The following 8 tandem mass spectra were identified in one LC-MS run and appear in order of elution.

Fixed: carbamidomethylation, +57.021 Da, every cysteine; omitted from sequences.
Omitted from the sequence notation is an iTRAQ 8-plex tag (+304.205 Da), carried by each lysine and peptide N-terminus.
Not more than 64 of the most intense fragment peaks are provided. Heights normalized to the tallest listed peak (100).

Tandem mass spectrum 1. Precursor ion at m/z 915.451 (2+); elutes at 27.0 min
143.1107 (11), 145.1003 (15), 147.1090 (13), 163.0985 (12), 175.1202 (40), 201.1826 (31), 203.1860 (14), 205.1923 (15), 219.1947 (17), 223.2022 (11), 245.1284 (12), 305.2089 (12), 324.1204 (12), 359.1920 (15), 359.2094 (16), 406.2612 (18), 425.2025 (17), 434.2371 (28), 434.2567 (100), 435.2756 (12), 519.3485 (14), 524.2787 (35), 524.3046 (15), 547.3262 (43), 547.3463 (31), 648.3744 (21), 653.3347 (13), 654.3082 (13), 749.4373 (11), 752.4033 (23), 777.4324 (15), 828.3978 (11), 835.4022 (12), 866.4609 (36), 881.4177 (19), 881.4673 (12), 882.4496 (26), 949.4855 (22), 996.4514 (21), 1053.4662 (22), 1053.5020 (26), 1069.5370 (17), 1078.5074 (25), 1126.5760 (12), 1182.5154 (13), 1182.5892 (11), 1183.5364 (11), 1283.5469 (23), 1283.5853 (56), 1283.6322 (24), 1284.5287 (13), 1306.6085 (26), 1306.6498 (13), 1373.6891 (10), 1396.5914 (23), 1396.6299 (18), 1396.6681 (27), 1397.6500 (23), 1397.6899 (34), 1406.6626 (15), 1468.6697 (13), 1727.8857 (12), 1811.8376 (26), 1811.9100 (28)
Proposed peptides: {"EITEGDEVEVYSR": "99%"}
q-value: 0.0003
Measured neutral mass: 1828.887 Da
Identified fragments: 434.2567: b1; 1283.5853: y11; 175.1202: y1; 524.2787: y4; 547.3463: b2; 1396.6681: y12; 1053.5020: y9; 1078.5074: b7; 752.4033: y6; 949.4855: b6; 648.3744: b3; 996.4514: y8; 406.2612: a1; 777.4324: b4; 519.3485: a2; 653.3347: y5; 1306.6498: b9; 1182.5154: y10; 245.1284: y2-NH3; 749.4373: a4

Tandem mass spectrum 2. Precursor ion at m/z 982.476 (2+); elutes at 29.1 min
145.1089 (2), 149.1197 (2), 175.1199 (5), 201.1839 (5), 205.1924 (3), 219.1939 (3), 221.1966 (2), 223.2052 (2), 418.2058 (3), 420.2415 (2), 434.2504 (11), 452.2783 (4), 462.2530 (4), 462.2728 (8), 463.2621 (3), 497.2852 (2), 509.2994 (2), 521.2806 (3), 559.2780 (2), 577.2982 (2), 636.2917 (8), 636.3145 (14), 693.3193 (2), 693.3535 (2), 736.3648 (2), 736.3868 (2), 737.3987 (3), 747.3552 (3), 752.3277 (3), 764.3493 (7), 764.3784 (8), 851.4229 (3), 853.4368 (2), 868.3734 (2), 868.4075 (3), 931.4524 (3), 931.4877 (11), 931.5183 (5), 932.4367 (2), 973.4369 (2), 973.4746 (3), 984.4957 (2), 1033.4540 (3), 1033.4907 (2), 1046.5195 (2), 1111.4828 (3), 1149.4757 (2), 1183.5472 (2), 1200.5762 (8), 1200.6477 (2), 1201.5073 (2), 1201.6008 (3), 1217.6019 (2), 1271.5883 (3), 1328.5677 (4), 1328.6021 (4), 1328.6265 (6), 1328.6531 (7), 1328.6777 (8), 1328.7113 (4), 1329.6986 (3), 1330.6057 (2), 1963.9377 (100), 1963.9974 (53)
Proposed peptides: {"ESDGAPGDLASLENER": "99%"}
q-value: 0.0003
Measured neutral mass: 1962.937 Da
Identified fragments: 636.3145: b3; 434.2504: b1; 931.4877: y8; 1200.5762: y11; 764.3784: b5; 1328.6531: y13; 175.1199: y1; 418.2058: y3; 973.4746: precursor-H2O^2; 747.3552: y6; 521.2806: b2; 1217.6019: b10; 1183.5472: y11-NH3; 1033.4907: b8; 1046.5195: y9

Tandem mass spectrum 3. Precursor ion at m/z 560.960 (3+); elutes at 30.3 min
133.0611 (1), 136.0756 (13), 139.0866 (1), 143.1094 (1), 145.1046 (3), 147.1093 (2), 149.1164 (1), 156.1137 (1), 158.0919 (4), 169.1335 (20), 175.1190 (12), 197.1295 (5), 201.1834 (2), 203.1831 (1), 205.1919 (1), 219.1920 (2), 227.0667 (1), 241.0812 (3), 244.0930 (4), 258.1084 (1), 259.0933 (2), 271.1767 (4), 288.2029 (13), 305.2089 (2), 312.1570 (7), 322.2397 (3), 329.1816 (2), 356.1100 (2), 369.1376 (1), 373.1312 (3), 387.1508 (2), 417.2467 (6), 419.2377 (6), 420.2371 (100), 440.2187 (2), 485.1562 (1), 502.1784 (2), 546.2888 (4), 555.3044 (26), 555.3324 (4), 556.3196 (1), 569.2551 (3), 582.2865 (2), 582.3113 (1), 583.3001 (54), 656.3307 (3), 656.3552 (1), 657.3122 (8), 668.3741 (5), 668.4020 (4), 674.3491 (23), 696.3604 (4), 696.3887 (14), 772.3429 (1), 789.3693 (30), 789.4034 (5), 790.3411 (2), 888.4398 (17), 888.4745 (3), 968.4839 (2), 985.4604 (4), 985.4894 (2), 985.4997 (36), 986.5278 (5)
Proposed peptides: {"DYIPVDQEELR": "99%"}
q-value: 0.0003
Measured neutral mass: 1679.858 Da
Identified fragments: 420.2371: b1; 583.3001: b2; 985.4997: y8; 789.3693: y6; 555.3044: a2; 674.3491: y5; 169.1335: int(PV-CO); 888.4398: y7; 696.3887: b3; 136.0756: Y immonium; 288.2029: y2; 175.1190: y1; 657.3122: y5-NH3; 312.1570: int(PVD); 417.2467: y3; 197.1295: int(PV); 668.4020: a3; 546.2888: y4; 244.0930: int(DQ); 271.1767: y2-NH3; 158.0919: y1-NH3; 656.3307: y5-H2O; 241.0812: int(EE-H2O); 569.2551: int(PVDQE); 259.0933: int(EE); 968.4839: y8-NH3; 502.1784: int(DQEE); 387.1508: int(QEE); 772.3429: y6-NH3; 258.1084: int(QE); 369.1376: int(QEE-H2O)

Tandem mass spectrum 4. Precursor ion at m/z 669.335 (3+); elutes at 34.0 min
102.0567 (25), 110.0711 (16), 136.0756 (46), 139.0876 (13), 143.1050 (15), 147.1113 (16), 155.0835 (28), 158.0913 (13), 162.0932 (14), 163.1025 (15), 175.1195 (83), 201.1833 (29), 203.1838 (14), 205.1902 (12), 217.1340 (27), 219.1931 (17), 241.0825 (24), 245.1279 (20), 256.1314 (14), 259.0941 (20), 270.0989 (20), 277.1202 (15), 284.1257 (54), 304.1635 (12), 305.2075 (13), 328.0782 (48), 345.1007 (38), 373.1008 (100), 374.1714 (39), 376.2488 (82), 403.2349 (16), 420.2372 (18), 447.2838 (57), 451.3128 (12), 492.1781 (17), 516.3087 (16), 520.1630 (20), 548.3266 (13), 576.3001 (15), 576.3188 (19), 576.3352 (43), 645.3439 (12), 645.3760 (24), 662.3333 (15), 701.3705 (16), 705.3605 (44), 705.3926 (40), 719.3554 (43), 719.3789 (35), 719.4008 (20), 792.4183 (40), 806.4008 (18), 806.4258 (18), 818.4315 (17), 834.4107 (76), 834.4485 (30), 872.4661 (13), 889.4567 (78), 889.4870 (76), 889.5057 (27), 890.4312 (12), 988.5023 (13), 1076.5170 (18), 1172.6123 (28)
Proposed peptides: {"AAEEEPGEPFEIVER": "99%"}
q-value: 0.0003
Measured neutral mass: 2004.983 Da
Identified fragments: 175.1195: y1; 376.2488: b1; 889.4870: y7; 834.4107: b5; 447.2838: b2; 284.1257: int(EPG); 705.3605: b4; 576.3352: b3; 792.4183: y6; 374.1714: int(EPF); 1172.6123: y10; 806.4258: a5; 403.2349: y3; 516.3087: y4; 988.5023: b7; 548.3266: a3; 158.0913: y1-NH3; 872.4661: y7-NH3; 645.3439: y5; 304.1635: y2

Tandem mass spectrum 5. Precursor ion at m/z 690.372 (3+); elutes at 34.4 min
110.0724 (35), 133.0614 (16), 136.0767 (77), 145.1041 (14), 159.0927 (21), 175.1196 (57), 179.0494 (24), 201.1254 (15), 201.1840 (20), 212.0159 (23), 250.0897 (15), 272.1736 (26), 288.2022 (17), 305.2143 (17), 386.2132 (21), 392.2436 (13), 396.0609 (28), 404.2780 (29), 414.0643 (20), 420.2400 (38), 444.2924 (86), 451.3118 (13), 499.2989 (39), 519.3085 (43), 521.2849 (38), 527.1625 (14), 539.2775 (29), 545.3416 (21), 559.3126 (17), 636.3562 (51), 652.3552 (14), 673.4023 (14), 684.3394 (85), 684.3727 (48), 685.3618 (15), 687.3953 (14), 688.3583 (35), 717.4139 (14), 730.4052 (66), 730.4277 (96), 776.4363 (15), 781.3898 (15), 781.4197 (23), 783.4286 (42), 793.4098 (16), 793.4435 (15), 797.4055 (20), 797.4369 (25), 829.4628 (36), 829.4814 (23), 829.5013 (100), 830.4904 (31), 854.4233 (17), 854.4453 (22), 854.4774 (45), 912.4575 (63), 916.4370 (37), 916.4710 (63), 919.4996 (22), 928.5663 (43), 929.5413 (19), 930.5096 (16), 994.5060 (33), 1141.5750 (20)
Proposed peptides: {"DTYLDTQVVGQTGVIR": "99%"}
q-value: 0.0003
Measured neutral mass: 2068.094 Da
Identified fragments: 730.4277: y7; 444.2924: y4; 684.3394: b3; 136.0767: Y immonium; 912.4575: b5; 175.1196: y1; 684.3727: precursor-H2O^3; 928.5663: y9; 420.2400: b1; 521.2849: b2; 797.4369: b4; 829.4814: y8; 545.3416: y5; 1141.5750: b7; 305.2143: cleaved tag; 288.2022: y2; 673.4023: y6; 392.2436: a1

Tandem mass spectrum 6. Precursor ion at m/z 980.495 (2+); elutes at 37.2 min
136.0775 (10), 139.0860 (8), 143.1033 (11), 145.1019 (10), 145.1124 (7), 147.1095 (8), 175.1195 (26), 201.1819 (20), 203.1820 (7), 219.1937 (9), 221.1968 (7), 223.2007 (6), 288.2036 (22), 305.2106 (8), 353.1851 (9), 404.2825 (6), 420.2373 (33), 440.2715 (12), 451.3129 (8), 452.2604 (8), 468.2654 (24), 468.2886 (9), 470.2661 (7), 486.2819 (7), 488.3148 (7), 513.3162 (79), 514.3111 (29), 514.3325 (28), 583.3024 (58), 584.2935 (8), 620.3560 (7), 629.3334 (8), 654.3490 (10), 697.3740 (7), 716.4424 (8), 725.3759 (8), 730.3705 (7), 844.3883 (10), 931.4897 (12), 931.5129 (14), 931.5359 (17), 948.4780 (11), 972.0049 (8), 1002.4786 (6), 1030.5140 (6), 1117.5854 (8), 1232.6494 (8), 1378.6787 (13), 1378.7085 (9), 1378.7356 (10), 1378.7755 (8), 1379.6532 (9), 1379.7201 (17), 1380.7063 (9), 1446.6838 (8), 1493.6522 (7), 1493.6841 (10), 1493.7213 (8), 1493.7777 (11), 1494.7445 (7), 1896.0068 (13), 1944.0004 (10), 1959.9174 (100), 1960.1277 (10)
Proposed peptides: {"YNFNADTNVELSLR": "90%"}
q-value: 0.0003
Measured neutral mass: 1958.975 Da
Identified fragments: 175.1195: y1; 288.2036: y2; 931.5129: y8; 136.0775: Y immonium; 1378.7085: y12; 716.4424: y6; 305.2106: cleaved tag; 972.0049: precursor-NH3^2; 1117.5854: y10; 488.3148: y4

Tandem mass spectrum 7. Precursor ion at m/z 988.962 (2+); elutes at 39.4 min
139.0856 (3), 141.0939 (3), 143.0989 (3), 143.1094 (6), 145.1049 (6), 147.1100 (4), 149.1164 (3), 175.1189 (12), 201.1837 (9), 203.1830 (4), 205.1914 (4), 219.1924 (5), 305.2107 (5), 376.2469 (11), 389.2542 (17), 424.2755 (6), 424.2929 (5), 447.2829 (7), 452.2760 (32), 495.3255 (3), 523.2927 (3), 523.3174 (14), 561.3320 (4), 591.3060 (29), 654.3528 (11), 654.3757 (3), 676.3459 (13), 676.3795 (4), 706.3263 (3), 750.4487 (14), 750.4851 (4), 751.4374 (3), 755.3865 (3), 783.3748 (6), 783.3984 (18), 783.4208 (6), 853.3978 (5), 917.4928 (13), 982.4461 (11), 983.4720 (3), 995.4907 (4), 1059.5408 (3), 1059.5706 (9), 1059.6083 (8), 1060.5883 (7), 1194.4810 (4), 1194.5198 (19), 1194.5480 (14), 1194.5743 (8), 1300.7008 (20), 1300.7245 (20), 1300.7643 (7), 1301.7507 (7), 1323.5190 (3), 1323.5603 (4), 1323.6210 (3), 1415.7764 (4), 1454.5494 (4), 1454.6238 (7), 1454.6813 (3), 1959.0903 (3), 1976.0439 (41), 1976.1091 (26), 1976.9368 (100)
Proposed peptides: {"FAMEPDEFDSDTLR": "99%"}
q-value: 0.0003
Measured neutral mass: 1975.909 Da
Identified fragments: 452.2760: b1; 591.3060: y5; 1194.5198: y10; 783.3984: b4; 389.2542: y3; 523.3174: b2; 175.1189: y1; 982.4461: y8; 654.3528: b3; 1454.6238: y12; 305.2107: cleaved tag; 424.2929: a1; 853.3978: y7; 995.4907: b6; 1323.5603: y11; 706.3263: y6; 495.3255: a2

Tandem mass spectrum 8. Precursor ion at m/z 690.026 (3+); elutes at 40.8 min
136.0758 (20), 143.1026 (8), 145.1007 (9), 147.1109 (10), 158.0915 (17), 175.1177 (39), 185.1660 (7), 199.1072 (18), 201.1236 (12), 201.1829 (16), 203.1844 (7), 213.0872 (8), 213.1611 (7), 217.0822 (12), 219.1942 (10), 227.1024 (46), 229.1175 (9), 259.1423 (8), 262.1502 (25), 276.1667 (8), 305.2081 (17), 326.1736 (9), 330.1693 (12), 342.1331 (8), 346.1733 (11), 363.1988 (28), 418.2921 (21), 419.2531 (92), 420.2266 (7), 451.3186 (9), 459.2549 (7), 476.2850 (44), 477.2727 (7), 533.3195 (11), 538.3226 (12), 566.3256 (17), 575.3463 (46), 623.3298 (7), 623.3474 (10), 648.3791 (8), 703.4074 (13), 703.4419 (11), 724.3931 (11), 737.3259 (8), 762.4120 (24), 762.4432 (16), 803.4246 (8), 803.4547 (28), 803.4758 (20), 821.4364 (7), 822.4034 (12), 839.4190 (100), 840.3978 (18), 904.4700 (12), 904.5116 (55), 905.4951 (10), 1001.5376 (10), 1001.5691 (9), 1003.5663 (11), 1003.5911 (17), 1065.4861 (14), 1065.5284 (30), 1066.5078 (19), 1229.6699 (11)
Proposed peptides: {"NFGTDPEVTDLVLSTR": "99%"}
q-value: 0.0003
Measured neutral mass: 2067.056 Da
Identified fragments: 839.4190: b5; 419.2531: b1; 904.5116: y8; 227.1024: int(PE); 575.3463: y5; 476.2850: y4; 175.1177: y1; 1065.5284: b7; 803.4547: y7; 363.1988: y3; 199.1072: int(PE-CO); 158.0915: y1-NH3; 566.3256: b2; 538.3226: a2; 822.4034: b5-NH3; 201.1236: int(VT); 217.0822: int(TD); 724.3931: b4; 346.1733: y3-NH3; 1003.5663: y9; 1229.6699: y11; 623.3474: b3; 326.1736: int(PEV); 229.1175: int(EV); 213.0872: int(DP); 259.1423: y2-NH3; 276.1667: y2; 185.1660: int(LV-CO); 459.2549: y4-NH3; 213.1611: int(LV)

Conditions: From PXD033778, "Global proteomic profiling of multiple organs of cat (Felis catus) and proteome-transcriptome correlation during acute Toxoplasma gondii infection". The sample was obtained from Felis catus. Recorded for this sample: time: 7 days post-infection. Digestion: trypsin. Data were collected on TripleTOF 5600.